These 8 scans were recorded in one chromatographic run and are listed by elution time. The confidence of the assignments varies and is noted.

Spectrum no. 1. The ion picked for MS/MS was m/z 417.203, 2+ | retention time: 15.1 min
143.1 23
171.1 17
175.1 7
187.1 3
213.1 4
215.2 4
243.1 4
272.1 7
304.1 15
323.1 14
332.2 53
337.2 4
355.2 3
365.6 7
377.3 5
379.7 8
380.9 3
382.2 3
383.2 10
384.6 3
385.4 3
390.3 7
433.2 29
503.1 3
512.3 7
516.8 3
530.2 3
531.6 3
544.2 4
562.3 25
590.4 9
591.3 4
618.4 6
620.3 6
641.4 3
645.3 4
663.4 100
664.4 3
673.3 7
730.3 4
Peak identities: 175.1 is y1 +R; 304.1 is y2 +E; 433.2 is y3 +E; 562.3 is y4 +E; 663.4 is y5 +T; 332.2 is y5++; 171.1 is b2 +GI; 272.1 is b3 +T; 544.2 is y4-H2O; 645.3 is y5-H2O; 323.1 is y5-H2O++; 383.2 is b4-H2O; 512.3 is b5-H2O; 641.4 is b6-H2O; 143.1 is a2; 664.4 is y5 13C
Call: GITEEER [99%]
Molecular formula: C33H56N10O15
Explained intensity: 74%
Bonds covered: 5 of 6
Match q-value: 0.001

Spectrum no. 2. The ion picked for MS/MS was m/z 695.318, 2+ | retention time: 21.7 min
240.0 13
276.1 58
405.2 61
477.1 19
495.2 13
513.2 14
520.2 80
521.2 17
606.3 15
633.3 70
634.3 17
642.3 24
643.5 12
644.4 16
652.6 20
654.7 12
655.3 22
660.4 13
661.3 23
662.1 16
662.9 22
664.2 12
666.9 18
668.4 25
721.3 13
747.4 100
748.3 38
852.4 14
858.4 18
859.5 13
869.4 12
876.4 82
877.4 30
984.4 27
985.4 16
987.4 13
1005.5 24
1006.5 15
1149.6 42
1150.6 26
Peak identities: 276.1 is y2 +EK; 520.2 is y4 +ED; 633.3 is y5 +L; 876.4 is y7 +WG; 858.4 is y7-H2O; 987.4 is y8-NH3; 240.0 is b2-H2O; 852.4 is b7-H2O; 521.2 is y4 13C; 634.3 is y5 13C; 877.4 is y7 13C
Call: EQQQWGLEDEK [50%]

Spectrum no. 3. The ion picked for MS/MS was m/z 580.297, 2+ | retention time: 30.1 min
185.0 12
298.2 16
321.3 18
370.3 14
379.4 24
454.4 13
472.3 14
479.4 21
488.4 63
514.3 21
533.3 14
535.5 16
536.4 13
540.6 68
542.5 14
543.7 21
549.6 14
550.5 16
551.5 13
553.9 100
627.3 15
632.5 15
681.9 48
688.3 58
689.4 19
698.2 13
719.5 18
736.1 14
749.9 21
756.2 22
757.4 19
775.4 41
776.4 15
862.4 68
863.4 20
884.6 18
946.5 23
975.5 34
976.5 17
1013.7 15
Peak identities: 688.3 is y6; 775.4 is y7 +S; 862.4 is y8 +S; 975.5 is y9 +L; 488.4 is y9++; 298.2 is b3 +ALL; 472.3 is b5 +SS; 884.6 is b9; 379.4 is y7-H2O++; 454.4 is b5-H2O; 689.4 is y6 13C; 776.4 is y7 13C; 863.4 is y8 13C; 976.5 is y9 13C
Call: ALLSSPEGEEK [90%]
Molecular formula: C49H82N12O20
Explained intensity: 41%
Bonds covered: 5 of 10
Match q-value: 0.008

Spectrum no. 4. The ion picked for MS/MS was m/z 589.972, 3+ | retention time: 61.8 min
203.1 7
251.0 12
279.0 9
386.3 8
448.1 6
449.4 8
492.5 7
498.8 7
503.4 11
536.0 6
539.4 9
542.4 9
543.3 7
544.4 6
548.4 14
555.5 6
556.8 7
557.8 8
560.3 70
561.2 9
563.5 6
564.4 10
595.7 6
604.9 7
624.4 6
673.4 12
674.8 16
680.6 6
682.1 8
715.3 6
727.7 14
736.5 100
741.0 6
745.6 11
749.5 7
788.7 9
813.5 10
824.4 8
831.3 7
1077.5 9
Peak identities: 503.4 is y4; 560.3 is y5 +G; 673.4 is y6 +L; 745.6 is y16++; 279.0 is b2 +FM; 824.4 is b9; 548.4 is b12++ +LGT; 604.9 is b13++ +L; 741.0 is b16++ +GNT; 813.5 is y8-H2O; 536.0 is y11-H2O++; 564.4 is y12-H2O++; 736.5 is y16-H2O++; 1077.5 is b12-H2O; 539.4 is b12-H2O++; 624.4 is b14-H2O++; 788.7 is b17-H2O++; 561.2 is y5 13C
Call: FMGSSLGSGLGTLGNTIR [90%]
Molecular formula: C75H126N22O25S
Explained intensity: 64%
Bonds covered: 6 of 17
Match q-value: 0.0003

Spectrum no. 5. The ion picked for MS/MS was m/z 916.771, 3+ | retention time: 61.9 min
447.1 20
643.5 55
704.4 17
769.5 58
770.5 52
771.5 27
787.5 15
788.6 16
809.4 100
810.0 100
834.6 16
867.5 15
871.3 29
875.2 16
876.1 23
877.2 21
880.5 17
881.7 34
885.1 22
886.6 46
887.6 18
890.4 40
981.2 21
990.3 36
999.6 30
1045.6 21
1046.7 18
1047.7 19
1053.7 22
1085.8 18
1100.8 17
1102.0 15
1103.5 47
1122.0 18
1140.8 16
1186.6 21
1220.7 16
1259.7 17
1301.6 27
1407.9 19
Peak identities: 447.1 is y4; 643.5 is y6 +PV; 886.6 is y8 +DQ; 999.6 is y9 +L; 1100.8 is y10 +T; 990.3 is b9; 1103.5 is b10 +L; 875.2 is b15++; 1053.7 is b18++ +LDQ; 1301.6 is b23++; 1259.7 is y22-H2O++; 1186.6 is b11-H2O; 887.6 is y8 13C
Call: IVDTTDDETLTEEWTLDQPVAQTK [90%]
Molecular formula: C118H186N28O47
Explained intensity: 32%
Bonds covered: 8 of 23
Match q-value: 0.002
Protein's organism: Mus musculus

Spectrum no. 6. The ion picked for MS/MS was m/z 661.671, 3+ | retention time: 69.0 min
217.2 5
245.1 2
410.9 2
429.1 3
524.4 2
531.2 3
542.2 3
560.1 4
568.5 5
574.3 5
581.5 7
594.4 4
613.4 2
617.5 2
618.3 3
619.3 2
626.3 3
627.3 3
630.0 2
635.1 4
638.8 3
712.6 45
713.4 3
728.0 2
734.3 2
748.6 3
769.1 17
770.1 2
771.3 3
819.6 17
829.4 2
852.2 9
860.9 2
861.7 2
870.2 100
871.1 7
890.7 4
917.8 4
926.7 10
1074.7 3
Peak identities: 581.5 is y9++; 638.8 is y10++ +D; 712.6 is y11++ +F; 769.1 is y12++ +L; 819.6 is y13++ +T; 870.2 is y14++ +T; 926.7 is y15++ +I; 245.1 is b2 +MI; 429.1 is b4-H2O; 217.2 is a2
Call: MITTLFDTMRIEELNR [99%]
Molecular formula: C85H143N23O27S2
Explained intensity: 68%
Bonds covered: 7 of 15
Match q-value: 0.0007

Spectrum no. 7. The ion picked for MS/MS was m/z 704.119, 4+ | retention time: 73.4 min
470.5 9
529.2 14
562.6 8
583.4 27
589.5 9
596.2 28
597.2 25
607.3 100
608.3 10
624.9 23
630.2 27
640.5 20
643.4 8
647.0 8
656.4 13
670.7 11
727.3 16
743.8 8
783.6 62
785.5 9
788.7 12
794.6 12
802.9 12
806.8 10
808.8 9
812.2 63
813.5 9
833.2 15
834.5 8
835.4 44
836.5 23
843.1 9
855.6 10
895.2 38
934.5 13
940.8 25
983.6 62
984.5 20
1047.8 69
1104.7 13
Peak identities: 607.3 is y5; 835.4 is y7 +DL; 934.5 is y8 +V; 624.9 is y11++ +GPC(cam); 794.6 is y14++ +LLL; 813.5 is b7; 983.6 is b9 +GL; 670.7 is b12++ +KDL; 727.3 is b13++ +L; 783.6 is b14++ +L; 812.2 is b15++ +G; 940.8 is b17++ +PC(cam); 1047.8 is b19++ +VD; 656.4 is a6; 785.5 is a7 or y14-H2O++; 608.3 is y5 13C; 836.5 is y7 13C; 984.5 is b9 13C
Call: DALREVEGLKDLLLGPC(cam)VDLPM(ox)TSR [99%]
Molecular formula: C120H205N33O40S2
Explained intensity: 64%
Bonds covered: 11 of 24
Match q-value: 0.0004
Protein's organism: Mus musculus

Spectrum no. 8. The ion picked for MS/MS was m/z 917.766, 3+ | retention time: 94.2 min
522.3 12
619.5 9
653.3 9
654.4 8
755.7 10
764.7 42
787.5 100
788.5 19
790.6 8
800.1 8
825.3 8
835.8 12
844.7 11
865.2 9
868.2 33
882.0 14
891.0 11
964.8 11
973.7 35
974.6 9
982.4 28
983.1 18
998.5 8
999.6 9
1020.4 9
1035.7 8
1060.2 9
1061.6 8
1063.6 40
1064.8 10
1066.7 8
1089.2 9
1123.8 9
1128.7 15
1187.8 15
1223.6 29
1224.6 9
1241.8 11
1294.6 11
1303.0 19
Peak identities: no ion series assigned
Call: no peptide assigned

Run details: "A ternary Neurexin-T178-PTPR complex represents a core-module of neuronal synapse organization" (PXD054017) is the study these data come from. The study covers Mus musculus and Rattus norvegicus. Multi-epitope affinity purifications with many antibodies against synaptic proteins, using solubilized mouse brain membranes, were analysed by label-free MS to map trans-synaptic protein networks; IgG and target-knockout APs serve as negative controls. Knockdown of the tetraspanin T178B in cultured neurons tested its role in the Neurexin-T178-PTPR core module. The peptides result from digestion with trypsin. Method used for fragmentation: CID. Fragment m/z values are accurate only to about 0.5.